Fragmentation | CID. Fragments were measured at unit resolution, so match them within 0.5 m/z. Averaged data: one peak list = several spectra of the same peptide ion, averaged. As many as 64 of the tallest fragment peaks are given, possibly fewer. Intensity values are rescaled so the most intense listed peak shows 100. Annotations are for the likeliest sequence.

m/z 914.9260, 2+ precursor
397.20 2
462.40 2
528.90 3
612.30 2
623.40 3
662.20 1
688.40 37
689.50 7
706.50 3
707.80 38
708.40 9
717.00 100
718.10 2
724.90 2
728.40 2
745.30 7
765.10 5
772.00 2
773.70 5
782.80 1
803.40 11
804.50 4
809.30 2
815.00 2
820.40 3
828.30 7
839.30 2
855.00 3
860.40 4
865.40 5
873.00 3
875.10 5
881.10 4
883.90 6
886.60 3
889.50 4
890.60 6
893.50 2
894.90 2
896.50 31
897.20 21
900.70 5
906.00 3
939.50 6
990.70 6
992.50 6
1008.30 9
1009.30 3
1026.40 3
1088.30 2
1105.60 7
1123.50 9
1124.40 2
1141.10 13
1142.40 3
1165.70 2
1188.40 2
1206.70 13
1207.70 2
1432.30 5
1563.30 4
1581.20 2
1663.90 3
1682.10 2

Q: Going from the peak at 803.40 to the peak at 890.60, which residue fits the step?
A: Observed 87.20, residue mass 87.03, matched to serine (S).

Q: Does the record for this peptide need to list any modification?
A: Affirmative: cyclisation to pyroglutamate on Q1.

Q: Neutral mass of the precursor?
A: A neutral mass of 1827.837 Da follows from (m/z − 1.00728) × 2.

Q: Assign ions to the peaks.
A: y4+ (462.40); y6+ +PE (688.40); y7+ +D (803.40); y8+ +S (890.60); y10+ +NT (1105.60); y11+ +T (1206.70); y13++ +PE (717.00); y14++ +L (773.70); b6+ (623.40); b9+ +TNT (939.50); b10+ +S (1026.40); y13-H2O++ (707.80); b7-H2O+ (706.50); b8-H2O+ (820.40); b10-H2O+ (1008.30); b11-H2O+ (1123.50); prec-H2O++ (906.00); y6+ iso1 (689.50); y7+ iso1 (804.50); y11+ iso1 (1207.70)

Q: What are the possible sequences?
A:
1. Q(pyro)GDLPETNTSDPETLTK	almost certain, 99%

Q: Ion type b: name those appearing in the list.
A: b6, b9 and b10.

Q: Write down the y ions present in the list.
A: y4, y6, y7, y8, y10, y11, y13 and y14.

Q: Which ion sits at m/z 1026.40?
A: It is b10+ at m/z 1026.40: the first 10 residues (QGDLPETNTS), charge 1+.

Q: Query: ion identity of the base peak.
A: Ion: y13++. m/z: 717.00. Corresponds to the last 13 residues (PETNTSDPETLTK), charge 2+.